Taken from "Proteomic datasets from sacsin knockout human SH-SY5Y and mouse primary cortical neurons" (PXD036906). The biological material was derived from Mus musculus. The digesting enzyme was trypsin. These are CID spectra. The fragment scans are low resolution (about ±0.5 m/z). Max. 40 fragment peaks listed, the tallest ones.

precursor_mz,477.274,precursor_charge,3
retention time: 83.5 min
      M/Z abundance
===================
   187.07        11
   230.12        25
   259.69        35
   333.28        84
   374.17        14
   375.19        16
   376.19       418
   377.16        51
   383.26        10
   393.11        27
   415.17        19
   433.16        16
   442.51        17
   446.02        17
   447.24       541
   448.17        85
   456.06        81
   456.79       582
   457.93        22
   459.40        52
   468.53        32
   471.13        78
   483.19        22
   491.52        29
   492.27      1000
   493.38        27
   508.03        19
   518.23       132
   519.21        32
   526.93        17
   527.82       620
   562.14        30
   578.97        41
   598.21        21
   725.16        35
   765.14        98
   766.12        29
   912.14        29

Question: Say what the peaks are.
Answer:
| m/z | ion |
|---|---|
| 376.19 | y1 |
| 447.24 | y2 |
| 518.23 | y3 |
| 259.69 | y3^2+ |
| 333.28 | y4^2+ |
| 765.14 | b5 |
| 456.79 | b6^2+ |
| 492.27 | b7^2+ |
| 527.82 | b8^2+ |
| 483.19 | b7-H2O^2+ |
| 471.13 | precursor-H2O^3+ |
| 377.16 | y1 isotope |
| 448.17 | y2 isotope |
| 519.21 | y3 isotope |
| 766.12 | b5 isotope |

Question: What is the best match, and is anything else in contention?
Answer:
- [+229.1629]-ATFSEFAAK[+229.1629]: 98%